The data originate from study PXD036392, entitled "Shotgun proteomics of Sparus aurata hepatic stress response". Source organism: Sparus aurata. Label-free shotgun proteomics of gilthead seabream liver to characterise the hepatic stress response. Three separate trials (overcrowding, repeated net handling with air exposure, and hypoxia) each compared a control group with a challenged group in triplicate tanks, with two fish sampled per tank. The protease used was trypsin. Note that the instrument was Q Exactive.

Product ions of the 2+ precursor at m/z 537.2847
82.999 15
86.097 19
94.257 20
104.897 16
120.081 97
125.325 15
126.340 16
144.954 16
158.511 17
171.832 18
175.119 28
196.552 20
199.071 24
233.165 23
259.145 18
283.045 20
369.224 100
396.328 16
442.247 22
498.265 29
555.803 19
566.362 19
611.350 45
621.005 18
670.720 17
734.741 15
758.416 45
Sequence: ESVFLEPPR, firm
Molecular formula: C49H76N12O15
Calculated monoisotopic mass: 1072.5553 Da
Error: -0.4 ppm
Matched intensity: 53%
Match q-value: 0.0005
Neutral mass: 1072.555 Da
Order not fixed by the main ion series: E1-V3
Annotation: 369.224: y3; 120.081: immonium F; 758.416: y6; 611.350: y5; 498.265: y4; 175.119: y1; 199.071: b2-H2O; 86.097: immonium L/I